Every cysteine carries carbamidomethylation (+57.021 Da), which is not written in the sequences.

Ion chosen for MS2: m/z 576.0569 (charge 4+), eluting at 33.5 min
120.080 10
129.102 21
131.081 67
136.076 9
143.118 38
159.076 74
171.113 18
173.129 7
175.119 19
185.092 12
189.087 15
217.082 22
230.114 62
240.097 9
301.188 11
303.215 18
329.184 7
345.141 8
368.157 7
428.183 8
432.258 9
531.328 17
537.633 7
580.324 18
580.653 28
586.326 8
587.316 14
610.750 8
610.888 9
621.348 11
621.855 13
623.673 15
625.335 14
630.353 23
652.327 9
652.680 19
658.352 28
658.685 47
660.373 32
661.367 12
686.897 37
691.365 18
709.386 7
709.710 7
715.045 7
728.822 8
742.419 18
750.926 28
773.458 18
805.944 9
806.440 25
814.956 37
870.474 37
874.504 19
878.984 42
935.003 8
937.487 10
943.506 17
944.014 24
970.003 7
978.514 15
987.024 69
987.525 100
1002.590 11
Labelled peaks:
175.119  y1 +R
303.215  y2 +K
432.258  y3 +E
531.328  y4 +V
660.373  y5 +E
773.458  y6 +L
874.504  y7 +T
1002.590  y8 +K
630.353  y10++ +EQ
686.897  y11++ +L
750.926  y12++ +Q
814.956  y13++ +Q
878.984  y14++ +Q
586.326  y14+++
943.506  y15++ +E
987.024  y16++ +S
658.352  y16+++
691.365  y17+++ +V
715.045  y18+++ +A
159.076  b2 +SA
230.114  b3 +A
329.184  b4 +V
709.710  b19+++
621.348  y10-H2O++
742.419  y12-NH3++
805.944  y13-H2O++
806.440  y13-NH3++
870.474  y14-NH3++
935.003  y15-NH3++
978.514  y16-NH3++
131.081  a2
301.188  a4
143.118  int(AV-CO)
171.113  int(AV)
189.087  int(SE-CO)
217.082  int(SE)
345.141  int(SEQ)
621.855  y10-H2O++ isotope
658.685  y16+++ isotope
944.014  y15++ isotope
987.525  y16++ isotope
Peptide call: SAAVSEQQQLEQKTLEVEKR (99%)
PTMs: none | Chemical formula: C96H165N29O36 | Calculated mass: 2300.1972 Da | Precursor mass error: +0.6 ppm | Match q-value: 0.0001 | Source protein: Nuclear receptor corepressor 1 (NCOR1, O75376) | Protein positions: 1857-1876 | Measured neutral mass: 2300.198 Da | Order taken from the database: S1-A2, E11-Q12

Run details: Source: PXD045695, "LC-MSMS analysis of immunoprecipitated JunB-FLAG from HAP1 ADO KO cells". Organism: Homo sapiens. The sample: strain: HAP1; material: cells; genotype: ADO knockout, transfected with JUNB-FLAG plasmid; health: chronic myelogenous leukemia derived cell line; treatment: non-targeting control siRNA; dose: 25 nM siRNA; medium: IMDM; extract: JUNB-FLAG immunoprecipitation (Flag-Trap), Arg-C digest. Recorded with HCD fragmentation (instrument: Orbitrap Eclipse).